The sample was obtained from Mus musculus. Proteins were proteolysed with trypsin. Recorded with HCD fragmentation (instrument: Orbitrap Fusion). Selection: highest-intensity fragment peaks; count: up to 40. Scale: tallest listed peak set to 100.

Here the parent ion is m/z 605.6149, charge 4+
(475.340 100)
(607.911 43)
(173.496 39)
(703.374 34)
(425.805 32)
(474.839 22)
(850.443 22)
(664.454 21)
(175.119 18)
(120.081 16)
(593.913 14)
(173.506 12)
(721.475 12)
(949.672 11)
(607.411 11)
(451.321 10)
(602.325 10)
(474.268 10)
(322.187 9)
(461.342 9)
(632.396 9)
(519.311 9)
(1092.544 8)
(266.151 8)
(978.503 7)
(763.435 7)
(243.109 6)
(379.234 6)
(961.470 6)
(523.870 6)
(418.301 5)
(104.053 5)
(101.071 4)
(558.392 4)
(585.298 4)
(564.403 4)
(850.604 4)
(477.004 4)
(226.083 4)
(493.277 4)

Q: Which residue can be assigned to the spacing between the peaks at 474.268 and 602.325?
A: That is a gap of 128.057, so it matches glutamine (Q) (residue mass 128.059).

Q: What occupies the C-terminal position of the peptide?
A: Residue: arginine (R).

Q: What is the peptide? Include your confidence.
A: [TMTpro]-LK[TMTpro]VPPAINQFTQALDR (prob. 99%)

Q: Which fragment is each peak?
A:
- imm Q, 101.071
- imm F, 120.081
- y1, 175.119
- int(NQ), 243.109
- int(PPA), 266.151
- int(PPAI), 379.234
- b1, 418.301
- b2++, 425.805
- y4, 474.268
- b3++, 475.340
- int(PPAIN), 493.277
- b4++, 523.870
- y5-NH3, 585.298
- y5, 602.325
- b6++, 607.911
- b7++, 664.454
- y6, 703.374
- b8++, 721.475
- y7, 850.443
- b2, 850.604
- b3, 949.672
- y8-NH3, 961.470
- y8, 978.503
- y9, 1092.544

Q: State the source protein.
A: Large ribosomal subunit protein eL8 (Rpl7a, P12970), residues 74 to 89.

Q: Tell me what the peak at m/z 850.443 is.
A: m/z: 850.443 | Ion: y7 | Description: the last 7 residues (FTQALDR), charge 1+

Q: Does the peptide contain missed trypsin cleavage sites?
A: 1 missed, following K2.